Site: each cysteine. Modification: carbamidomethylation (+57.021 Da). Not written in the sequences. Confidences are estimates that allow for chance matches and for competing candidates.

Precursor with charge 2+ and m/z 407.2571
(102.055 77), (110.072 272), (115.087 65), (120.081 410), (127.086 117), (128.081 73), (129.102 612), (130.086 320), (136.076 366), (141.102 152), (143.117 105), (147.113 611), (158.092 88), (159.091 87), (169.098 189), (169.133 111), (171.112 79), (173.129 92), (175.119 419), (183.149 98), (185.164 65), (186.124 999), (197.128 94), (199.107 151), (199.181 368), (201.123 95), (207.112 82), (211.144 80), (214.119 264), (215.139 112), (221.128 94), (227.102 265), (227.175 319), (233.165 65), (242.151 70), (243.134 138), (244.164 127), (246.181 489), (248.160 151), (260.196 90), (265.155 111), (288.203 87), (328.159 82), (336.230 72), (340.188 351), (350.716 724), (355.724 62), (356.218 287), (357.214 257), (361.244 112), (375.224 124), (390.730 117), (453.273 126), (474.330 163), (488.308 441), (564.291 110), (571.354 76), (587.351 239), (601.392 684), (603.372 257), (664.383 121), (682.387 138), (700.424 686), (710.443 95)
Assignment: IPEIITK
Probability: 99%
Modifications: none | Chemical formula: C38H68N8O11 | Mass error: -1.4 ppm | Intensity explained: 33% | Bond coverage: 6 of 6 | Source protein: Chemotaxis protein CheW (VC_1402, Q9KS58) | Location: 216-222 | Order taken from the database: none
Marked peaks: 102.055 immonium E | 129.102 y1-H2O | 130.086 y1-NH3 | 147.113 y1 | 183.149 a2 | 211.144 b2 | 248.160 y2 | 340.188 b3 | 350.716 y6++ | 356.218 EII internal | 361.244 y3 | 453.273 b4 | 474.330 y4 | 603.372 y5 | 700.424 y6

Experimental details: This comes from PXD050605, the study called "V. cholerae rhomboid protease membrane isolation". Sample species: Vibrio cholerae O1 biovar El Tor str. N16961. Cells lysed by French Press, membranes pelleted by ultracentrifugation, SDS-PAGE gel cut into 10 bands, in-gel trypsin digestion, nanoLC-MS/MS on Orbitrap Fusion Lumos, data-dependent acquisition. Experimental condition: strain: N16961; material: membrane fraction; fraction: gel band 10. For digestion, trypsin was used. Spectra from Orbitrap Fusion Lumos.